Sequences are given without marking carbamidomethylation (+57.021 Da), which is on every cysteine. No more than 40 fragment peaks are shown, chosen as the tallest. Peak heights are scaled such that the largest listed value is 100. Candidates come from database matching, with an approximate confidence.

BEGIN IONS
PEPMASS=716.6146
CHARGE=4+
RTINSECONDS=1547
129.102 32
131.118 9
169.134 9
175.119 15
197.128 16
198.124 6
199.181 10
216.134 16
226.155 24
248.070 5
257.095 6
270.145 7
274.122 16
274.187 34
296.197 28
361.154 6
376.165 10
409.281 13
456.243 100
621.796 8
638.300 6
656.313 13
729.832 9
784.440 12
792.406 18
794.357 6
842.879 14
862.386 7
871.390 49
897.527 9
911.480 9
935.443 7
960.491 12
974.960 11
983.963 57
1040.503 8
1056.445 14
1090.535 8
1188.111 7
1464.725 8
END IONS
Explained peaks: 175.119 (y1) | 274.187 (y2) | 911.480 (y8) | 456.243 (y8(2+)) | 621.796 (y11(2+)) | 729.832 (y13(2+)) | 794.357 (y14(2+)) | 842.879 (y15(2+)) | 871.390 (y16(2+)) | 935.443 (y17(2+)) | 983.963 (y18(2+)) | 656.313 (y18(3+)) | 1040.503 (y19(2+)) | 1188.111 (y22(2+)) | 792.406 (y22(3+)) | 274.122 (b2) | 361.154 (b3) | 784.440 (b7) | 897.527 (b8) | 862.386 (y16-H2O(2+)) | 974.960 (y18-H2O(2+)) | 169.134 (int(PV-CO)) | 197.128 (int(PV)) | 198.124 (int(SK-H2O)) | 216.134 (int(SK)) | 226.155 (int(KP)) | 248.070 (int(CS)) | 296.197 (int(PVV)) | 376.165 (int(CSK)) | 409.281 (int(PVVL))
Suggested sequence: ICSKPVVLPKGPESESEDHRASGEVR (very high, 99%)
Molecular formula: C120H199N37O42S
Theoretical neutral mass: 2862.4294 Da
Precursor error: -0.0 ppm
Bond coverage: 14 of 25
Source protein: DNA-dependent protein kinase catalytic subunit (PRKDC, P78527)
Organism: Homo sapiens
Neutral mass: 2862.429 Da

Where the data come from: organism=Homo sapiens. Conditions of this sample: clinical group: histologically normal; time: fetal; material: ovary; extract: basic reversed-phase peptide fractionation; method: basic reversed-phase fractionation, LTQ Orbitrap Elite; fraction: 04. The sample was digested using trypsin. Spectra were acquired by HCD fragmentation.